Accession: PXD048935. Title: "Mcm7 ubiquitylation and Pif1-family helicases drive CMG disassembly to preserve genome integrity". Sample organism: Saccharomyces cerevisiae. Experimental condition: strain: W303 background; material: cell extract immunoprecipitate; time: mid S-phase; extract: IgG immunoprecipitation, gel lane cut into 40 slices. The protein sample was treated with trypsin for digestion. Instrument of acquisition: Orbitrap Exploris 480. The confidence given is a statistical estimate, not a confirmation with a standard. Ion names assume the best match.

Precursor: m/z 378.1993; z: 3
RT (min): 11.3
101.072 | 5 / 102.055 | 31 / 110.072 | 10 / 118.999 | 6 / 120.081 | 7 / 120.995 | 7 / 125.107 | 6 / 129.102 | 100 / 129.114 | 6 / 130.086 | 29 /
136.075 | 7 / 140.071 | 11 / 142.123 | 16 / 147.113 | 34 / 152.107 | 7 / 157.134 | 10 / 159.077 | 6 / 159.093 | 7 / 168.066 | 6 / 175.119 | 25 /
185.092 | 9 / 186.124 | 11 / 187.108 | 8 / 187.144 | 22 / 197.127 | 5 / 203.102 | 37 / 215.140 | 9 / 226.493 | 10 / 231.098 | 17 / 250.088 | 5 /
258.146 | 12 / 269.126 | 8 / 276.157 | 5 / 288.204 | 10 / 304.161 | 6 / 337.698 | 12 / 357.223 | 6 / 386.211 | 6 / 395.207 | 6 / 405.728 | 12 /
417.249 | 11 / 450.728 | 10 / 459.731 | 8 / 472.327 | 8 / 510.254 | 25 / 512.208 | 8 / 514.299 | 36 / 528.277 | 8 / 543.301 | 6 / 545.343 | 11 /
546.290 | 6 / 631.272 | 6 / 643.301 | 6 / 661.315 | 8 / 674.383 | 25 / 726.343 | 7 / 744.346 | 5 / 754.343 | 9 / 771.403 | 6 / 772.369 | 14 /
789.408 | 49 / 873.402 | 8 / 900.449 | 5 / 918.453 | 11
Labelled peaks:
- y_1 +K, 147.113
- y_2 +E, 276.157
- y_4 +RI, 545.343
- y_5 +E, 674.383
- y_5++, 337.698
- y_6 +D, 789.408
- y_6++, 395.207
- y_7 +E, 918.453
- y_7++, 459.731
- y_8++ +T, 510.254
- b_2 +LT, 215.140
- b_6, 744.346
- y_1-H2O, 129.102
- y_1-NH3, 130.086
- y_2-H2O, 258.146
- y_6-H2O, 771.403
- y_6-NH3, 772.369
- y_6-H2O++, 386.211
- y_7-H2O, 900.449
- y_7-H2O++, 450.728
- b_2-H2O, 197.127
- b_6-H2O, 726.343
- a_2, 187.144
- internal-ERIE, 528.277
- Imm-E, 102.055
- Imm-R, 129.114
Proposed sequence: LTEDERIEK (99%)
Modified residues: none | Chemical formula: C47H81N13O19 | Error: -1.0 ppm | Intensity explained: 55% | Backbone bonds with an ion: 8 of 8 | Organism: Saccharomyces cerevisiae | Stretches of unproven order: none